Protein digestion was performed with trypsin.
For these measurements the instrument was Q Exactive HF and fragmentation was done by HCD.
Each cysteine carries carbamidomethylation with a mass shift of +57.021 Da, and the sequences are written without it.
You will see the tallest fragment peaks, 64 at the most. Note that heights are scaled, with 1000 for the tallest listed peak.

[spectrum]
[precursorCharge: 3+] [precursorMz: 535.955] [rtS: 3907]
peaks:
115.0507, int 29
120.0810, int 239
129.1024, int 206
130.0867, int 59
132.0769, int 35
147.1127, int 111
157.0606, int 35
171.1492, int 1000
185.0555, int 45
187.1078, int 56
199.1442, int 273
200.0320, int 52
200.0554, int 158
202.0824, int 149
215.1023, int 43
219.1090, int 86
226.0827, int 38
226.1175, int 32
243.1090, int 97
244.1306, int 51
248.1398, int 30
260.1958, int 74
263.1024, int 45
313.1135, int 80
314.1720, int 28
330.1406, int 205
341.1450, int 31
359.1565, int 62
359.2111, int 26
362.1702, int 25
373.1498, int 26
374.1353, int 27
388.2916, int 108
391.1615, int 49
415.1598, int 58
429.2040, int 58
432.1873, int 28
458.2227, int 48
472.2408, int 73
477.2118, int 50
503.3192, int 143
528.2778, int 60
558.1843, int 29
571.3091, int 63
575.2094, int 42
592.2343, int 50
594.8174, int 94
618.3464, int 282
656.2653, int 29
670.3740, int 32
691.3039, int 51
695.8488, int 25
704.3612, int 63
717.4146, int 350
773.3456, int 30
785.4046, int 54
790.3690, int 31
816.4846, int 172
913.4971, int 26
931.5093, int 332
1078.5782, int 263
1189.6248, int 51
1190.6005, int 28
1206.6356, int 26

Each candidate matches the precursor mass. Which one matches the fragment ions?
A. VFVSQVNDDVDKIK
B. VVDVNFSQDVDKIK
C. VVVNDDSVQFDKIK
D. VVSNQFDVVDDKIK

D: VVSNQFDVVDDKIK. Number of matched b and y ions: 6 for A, 9 for B, 6 for C and 15 for D.

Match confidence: very high, 99%
Peaks accounted for: immonium F = 120.08; y1-18 = 129.10; y1-17 = 130.09; y1 = 147.11; a2 = 171.15; internal VS = 187.11; b2 = 199.14; internal SN = 202.08; internal DV = 215.10; internal NQ = 243.11; internal DK = 244.13; y2 = 260.20; internal FD = 263.10; internal DVV = 314.17; internal SNQ = 330.14; internal DDK = 359.16; y6^2 = 359.21; internal FDV = 362.17; y3 = 388.29; internal QFD = 391.16; internal VDDK = 458.22; internal DDKI = 472.24; internal SNQF = 477.21; y4 = 503.32; b5 = 528.28; y10-18^2 = 594.82; y5 = 618.35; y12-17^2 = 695.85; y12^2 = 704.36; y6 = 717.41; b7-17 = 773.35; b7 = 790.37; y7 = 816.48; y8-18 = 913.50; y8 = 931.51; y9 = 1078.58; y10 = 1206.64